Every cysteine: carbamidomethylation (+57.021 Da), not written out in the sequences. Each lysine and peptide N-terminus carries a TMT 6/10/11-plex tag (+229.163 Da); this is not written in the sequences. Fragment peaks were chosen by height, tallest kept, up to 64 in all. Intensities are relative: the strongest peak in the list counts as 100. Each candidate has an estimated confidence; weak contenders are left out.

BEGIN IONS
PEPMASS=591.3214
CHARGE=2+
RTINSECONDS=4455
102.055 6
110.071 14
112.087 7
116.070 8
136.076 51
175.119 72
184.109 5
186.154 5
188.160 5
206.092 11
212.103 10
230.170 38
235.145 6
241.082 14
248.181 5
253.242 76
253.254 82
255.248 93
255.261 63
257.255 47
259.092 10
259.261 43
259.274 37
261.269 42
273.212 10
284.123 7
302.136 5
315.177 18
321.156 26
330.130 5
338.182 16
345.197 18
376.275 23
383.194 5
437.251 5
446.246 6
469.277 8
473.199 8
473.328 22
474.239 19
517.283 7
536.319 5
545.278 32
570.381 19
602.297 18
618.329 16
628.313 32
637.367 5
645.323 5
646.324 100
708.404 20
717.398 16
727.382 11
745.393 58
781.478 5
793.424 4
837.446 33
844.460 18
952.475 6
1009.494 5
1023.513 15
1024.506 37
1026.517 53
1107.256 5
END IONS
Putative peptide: DEATVVYR (confident)
Modified residues: only the fixed ones
Precursor error: -0.7 ppm
Matched intensity: 43%
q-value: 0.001
Species: Mytilus galloprovincialis
Residues the ladder does not order: none
Ion assignments: 102.055 imm E, 112.087 imm R-NH3, 136.076 imm Y, 175.119 y1, 230.170 cleaved tag, 284.123 internal EAT-H2O, 302.136 internal EAT, 321.156 y2-NH3, 338.182 y2, 345.197 b1, 437.251 y3, 446.246 a2, 474.239 b2, 517.283 a3, 536.319 y4, 545.278 b3, 618.329 a4, 628.313 b4-H2O, 637.367 y5, 646.324 b4, 708.404 y6, 717.398 a5, 727.382 b5-H2O, 745.393 b5, 837.446 y7, 844.460 b6

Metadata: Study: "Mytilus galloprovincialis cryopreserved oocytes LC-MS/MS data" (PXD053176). Species of origin: Mytilus galloprovincialis. Experimental condition: material: oocytes; multiplexed conditions: seawater control, DMSO 1.5 M, ethylene glycol 1.5 M, each cryoprotectant with flash freezing or monitored slow freezing; fraction: 1. Enzymatic digestion was performed using trypsin. Acquired on LTQ Orbitrap Elite.